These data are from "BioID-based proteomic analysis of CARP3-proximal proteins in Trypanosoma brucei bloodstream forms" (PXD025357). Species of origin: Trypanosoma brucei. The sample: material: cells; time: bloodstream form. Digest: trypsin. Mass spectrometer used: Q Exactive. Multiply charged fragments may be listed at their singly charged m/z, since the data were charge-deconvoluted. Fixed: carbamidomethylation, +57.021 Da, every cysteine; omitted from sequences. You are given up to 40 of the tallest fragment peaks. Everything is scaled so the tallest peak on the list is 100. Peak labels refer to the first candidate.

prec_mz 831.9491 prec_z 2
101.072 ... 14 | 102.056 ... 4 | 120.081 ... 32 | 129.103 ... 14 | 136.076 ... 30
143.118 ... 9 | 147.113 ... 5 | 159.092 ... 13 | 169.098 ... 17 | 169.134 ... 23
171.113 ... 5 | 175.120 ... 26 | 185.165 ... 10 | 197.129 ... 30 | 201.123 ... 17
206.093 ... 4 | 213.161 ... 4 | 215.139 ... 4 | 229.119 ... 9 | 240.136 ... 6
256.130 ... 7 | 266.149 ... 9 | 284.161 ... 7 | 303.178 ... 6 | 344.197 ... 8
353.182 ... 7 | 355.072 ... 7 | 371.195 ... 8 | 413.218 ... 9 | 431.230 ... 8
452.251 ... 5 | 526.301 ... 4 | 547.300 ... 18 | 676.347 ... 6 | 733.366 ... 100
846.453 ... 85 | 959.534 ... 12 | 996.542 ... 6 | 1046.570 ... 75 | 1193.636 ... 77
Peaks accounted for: 102.056 (E immonium), 120.081 (F immonium), 143.118 (internal-LG-CO), 169.098 (b2-H2O+), 169.134 (internal-PV-CO), 171.113 (internal-LG), 175.120 (y1+), 197.129 (internal-PV), 201.123 (internal-SI), 256.130 (b3-H2O+), 266.149 (internal-SPV-H2O), 284.161 (internal-SPV), 303.178 (y3+), 344.197 (internal-PVF), 353.182 (b4-H2O+), 371.195 (b4+), 431.230 (internal-SPVF), 452.251 (b5-H2O+), 547.300 (y5+), 676.347 (y6+), 733.366 (y7+), 846.453 (y8+), 959.534 (y9+), 1046.570 (y10+), 1193.636 (y11+)
Likeliest peptide: VSSPVFSILGEMLAGR, probability 98%
Calculated monoisotopic mass: 1661.8811 Da | Intensity explained: 81% | Bonds covered: 10 of 15 | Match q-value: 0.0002 | Protein's organism: Trypanosoma brucei | Neutral mass: 1661.884 Da | Stretches of unproven order: V1-P4, M12-L13, A14-G15